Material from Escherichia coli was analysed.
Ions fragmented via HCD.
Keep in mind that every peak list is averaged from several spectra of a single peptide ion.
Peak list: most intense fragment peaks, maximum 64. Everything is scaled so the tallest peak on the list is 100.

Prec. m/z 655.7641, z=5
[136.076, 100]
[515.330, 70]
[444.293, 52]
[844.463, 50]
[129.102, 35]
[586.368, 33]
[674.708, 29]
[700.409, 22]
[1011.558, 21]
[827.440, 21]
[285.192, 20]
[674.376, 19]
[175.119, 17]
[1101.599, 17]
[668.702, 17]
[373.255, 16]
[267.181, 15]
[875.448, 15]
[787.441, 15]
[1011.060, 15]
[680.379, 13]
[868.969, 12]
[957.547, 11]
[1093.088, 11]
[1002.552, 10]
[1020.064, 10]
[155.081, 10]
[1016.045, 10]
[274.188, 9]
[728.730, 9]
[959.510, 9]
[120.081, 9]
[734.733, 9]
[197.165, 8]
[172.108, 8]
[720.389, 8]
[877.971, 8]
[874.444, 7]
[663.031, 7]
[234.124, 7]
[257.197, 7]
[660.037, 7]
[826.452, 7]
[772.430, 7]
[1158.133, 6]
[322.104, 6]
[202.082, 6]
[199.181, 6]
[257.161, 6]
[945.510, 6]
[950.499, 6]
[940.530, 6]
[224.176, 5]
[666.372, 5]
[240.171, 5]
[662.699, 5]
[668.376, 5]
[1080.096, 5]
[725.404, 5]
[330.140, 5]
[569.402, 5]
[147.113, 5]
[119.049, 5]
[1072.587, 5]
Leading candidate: KIPAHMIIIASHRPD[Methylthio]ITTYLLGSNAAAVVR
Match confidence: 0.90
PTMs: methylthio (MMTS) blocking on D15 | Elemental formula: C146H244N42O39S2 | Calculated monoisotopic mass: 3273.7842 Da | Protein: Universal stress protein F (uspF, P37903) | Position in protein: 105-134 | Stretches of unproven order: K1-L20
Peak labels:
  136.076 Y immonium
  175.119 y1
  202.082 internal-SN
  224.176 b2-18
  257.161 y2-17
  274.188 y2
  330.140 internal-GSNA
  373.255 y3
  444.293 y4
  515.330 y5
  586.368 y6
  700.409 y7
  787.441 y8
  826.452 y9-18
  827.440 y9-17
  844.463 y9
  940.530 y10-17
  957.547 y10